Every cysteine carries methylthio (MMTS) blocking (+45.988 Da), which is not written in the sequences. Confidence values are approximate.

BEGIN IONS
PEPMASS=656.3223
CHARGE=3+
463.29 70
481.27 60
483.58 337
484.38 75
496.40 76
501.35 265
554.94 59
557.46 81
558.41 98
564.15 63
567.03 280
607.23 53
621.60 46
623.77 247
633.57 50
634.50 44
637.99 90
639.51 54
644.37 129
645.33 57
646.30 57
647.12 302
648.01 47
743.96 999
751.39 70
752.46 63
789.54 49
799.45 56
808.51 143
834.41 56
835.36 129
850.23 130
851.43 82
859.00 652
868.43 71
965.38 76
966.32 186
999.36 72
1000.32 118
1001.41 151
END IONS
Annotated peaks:
y7	789.54
y9	1001.41
y9++	501.35
y13++	743.96
y14++	808.51
y15++	859.00
b4	481.27
b8	966.32
b8++	483.58
b11++	633.57
b7-H2O	835.36
Top candidate: TCTEPFKLPDSDVVIEK
Probability: 0.99
Modified residues: only the fixed ones
Precursor error: +1.2 ppm
Matched intensity: 53%
Neutral mass: 1965.945 Da
Order not shown by the fragments: T1-C2, P5-L8, P9-D10, D12-K17

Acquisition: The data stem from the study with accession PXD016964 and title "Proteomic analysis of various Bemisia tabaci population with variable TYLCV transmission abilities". This sample is of Bemisia tabaci origin. Conditions of this sample: material: whole adult insects; medium: cotton seedlings. The digestion used trypsin. Source instrument: LTQ Orbitrap Velos. The fragment scans are low resolution (about ±0.5 m/z).